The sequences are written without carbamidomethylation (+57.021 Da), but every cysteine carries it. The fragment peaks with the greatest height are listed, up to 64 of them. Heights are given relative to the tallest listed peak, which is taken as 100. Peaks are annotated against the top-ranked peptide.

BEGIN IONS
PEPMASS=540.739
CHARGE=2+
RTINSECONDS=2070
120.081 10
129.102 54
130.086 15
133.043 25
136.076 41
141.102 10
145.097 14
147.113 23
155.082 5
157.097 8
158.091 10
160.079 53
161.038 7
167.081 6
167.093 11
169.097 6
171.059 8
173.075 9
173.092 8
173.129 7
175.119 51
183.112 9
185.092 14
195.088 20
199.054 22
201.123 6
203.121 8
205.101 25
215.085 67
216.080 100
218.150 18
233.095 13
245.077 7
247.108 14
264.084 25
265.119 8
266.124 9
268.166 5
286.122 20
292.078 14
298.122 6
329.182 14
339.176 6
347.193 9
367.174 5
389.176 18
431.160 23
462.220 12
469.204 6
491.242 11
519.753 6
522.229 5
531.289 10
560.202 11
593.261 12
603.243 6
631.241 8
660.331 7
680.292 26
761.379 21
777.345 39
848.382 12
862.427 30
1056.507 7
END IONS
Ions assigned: 147.11: y1 +K, 218.15: y2 +A, 347.19: y3 +E, 462.22: y4 +D, 593.26: y5 +M, 680.29: y6 +S, 777.35: y7 +P, 389.18: y7^2, 848.38: y8 +A, 233.10: b2 +MT, 129.10: y1-H2O, 130.09: y1-NH3, 201.12: y2-NH3, 329.18: y3-H2O, 215.09: b2-H2O, 286.12: b3-H2O, 205.10: a2, 431.16: int. PSMD, 560.20: int. PSMDE, 631.24: int. PSMDEA
Proposed sequence: MTAPSMDEAK
Confidence: near certain
Mods: none | Elemental formula: C43H73N11O17S2 | Theoretical neutral mass: 1079.4627 Da | Intensity explained: 39% | Cleavages seen: 8 of 9 | From protein: DUF4139 domain-containing protein (TDE_2671, Q73JA4) | Taxon: Treponema denticola | Precursor neutral mass: 1079.463 Da
Likely also present: CMVTAGHTTEQLDR/3 at m/z 540.25, with 175.12: y1, 292.08: b2, 531.29: y4, 660.33: y5, 761.38: y6, 862.43: y7, 1056.51: y9

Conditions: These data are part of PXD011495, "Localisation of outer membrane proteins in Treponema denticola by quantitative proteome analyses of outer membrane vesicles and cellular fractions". The material is from Treponema denticola ATCC 35405. The sample: strain: ATCC 35405. Digested with trypsin. Fragmentation by HCD; spectra measured on Q Exactive.